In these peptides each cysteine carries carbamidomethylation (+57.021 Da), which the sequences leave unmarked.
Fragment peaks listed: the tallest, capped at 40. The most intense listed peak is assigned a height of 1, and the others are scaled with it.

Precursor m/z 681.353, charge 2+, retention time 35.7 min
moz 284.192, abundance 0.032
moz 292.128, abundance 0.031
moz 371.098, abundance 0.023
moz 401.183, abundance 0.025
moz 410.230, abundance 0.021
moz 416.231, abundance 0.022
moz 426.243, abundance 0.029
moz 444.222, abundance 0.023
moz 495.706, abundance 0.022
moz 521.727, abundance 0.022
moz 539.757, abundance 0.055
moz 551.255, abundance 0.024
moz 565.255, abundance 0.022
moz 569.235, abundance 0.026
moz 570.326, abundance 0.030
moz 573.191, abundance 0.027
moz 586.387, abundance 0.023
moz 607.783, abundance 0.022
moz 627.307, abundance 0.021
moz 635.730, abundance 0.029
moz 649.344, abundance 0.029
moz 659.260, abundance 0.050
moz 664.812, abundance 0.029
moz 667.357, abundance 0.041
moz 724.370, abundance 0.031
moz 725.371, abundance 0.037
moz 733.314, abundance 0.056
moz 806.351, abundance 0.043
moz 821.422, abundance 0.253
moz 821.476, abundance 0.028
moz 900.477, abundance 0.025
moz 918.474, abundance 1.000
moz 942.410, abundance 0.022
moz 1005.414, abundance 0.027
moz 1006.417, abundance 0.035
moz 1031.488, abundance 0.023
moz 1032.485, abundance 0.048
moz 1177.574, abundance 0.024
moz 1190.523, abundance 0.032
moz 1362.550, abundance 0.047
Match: AIVCPPGPSGPPGR, 99%
Molecular formula: C59H96N18O17S | Calculated mass: 1360.6922 Da | Intensity explained: 64% | Bonds covered: 7 of 13 | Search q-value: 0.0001 | Precursor neutral mass: 1360.691 Da
Peak assignments: 918.474 is y10 | 821.422 is y9 | 539.757 is y11++ | 667.357 is y7 | 284.192 is b3 | 724.370 is y8 | 426.243 is y4 | 649.344 is y7-H2O | 1177.574 is y12 | 444.222 is b4 | 416.231 is a4

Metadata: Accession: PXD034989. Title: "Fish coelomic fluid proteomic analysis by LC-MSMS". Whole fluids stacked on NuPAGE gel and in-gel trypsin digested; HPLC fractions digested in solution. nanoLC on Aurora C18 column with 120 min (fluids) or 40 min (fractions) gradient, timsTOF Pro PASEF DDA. Digestion protease: trypsin. What were the spectra measured on? timsTOF Pro.